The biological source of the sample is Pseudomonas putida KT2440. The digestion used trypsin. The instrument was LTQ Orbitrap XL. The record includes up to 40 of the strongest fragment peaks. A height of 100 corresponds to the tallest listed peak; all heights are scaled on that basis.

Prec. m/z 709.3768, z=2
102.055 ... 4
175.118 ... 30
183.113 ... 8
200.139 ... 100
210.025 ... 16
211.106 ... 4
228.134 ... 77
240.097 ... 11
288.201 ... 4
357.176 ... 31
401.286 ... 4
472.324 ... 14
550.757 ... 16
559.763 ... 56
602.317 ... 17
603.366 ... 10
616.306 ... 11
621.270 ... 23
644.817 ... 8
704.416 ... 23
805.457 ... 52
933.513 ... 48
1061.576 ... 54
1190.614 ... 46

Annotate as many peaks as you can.
200.14 a2
228.13 b2
1061.58 y9
805.46 y7
933.51 y8
1190.61 y10
357.18 b3
175.12 y1
704.42 y6
472.32 y4
603.37 y5
288.20 y2
401.29 y3
102.06 Imm-E
211.11 b2-NH3

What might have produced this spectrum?
NLEQQTTMALIR
ID confidence: 0.99

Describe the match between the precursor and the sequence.
Calc. m/z 709.3770, error -0.3 ppm.

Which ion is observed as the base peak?
That's a2 at m/z 200.139, in other words the first 2 residues (NL), charge 1+, minus CO.